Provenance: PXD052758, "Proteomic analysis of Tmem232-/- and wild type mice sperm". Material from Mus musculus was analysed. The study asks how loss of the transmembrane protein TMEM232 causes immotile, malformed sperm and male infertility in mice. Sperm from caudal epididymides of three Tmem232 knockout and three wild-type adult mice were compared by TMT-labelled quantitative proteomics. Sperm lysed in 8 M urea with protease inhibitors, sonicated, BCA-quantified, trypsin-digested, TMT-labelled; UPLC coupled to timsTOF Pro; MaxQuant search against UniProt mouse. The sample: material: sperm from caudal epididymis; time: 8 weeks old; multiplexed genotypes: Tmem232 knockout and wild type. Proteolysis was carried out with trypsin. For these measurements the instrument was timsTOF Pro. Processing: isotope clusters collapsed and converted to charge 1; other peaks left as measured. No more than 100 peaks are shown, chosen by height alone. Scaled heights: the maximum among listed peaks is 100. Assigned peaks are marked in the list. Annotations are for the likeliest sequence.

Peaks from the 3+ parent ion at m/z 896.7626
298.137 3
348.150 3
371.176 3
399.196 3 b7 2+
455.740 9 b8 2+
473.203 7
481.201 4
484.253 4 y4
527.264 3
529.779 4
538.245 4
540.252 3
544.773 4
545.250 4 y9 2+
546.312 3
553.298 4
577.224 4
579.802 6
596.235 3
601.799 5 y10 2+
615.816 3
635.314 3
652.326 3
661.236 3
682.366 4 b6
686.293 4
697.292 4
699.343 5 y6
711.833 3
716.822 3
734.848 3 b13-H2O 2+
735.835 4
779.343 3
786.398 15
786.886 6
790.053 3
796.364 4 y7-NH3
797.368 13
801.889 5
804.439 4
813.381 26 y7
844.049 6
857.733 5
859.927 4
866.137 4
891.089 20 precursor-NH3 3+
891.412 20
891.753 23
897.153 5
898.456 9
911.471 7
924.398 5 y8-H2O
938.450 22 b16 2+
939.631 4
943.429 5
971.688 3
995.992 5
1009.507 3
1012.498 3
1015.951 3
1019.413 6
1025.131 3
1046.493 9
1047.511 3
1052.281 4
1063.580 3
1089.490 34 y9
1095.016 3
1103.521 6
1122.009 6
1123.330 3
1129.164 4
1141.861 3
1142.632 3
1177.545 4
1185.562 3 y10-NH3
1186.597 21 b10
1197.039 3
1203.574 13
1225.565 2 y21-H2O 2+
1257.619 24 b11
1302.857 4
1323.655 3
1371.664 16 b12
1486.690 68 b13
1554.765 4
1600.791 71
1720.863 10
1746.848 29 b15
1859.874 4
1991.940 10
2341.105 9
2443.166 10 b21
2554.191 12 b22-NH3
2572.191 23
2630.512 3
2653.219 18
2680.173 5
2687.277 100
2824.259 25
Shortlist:
- YGVKPHDIFEANDLFENTNHTQV (0.99)
Mods: none | Monoisotopic mass: 2687.2616 Da | Mass error: +1.6 ppm | Share of listed intensity explained: 35% | Backbone bonds with an ion: 13 of 22 | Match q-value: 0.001 | Protein match: Calponin-1 (Cnn1, Q08091) | Protein positions: 98-120 | Taxon: Mus musculus | Precursor neutral mass: 2687.266 Da | Peptide ends: one end was not made by the enzyme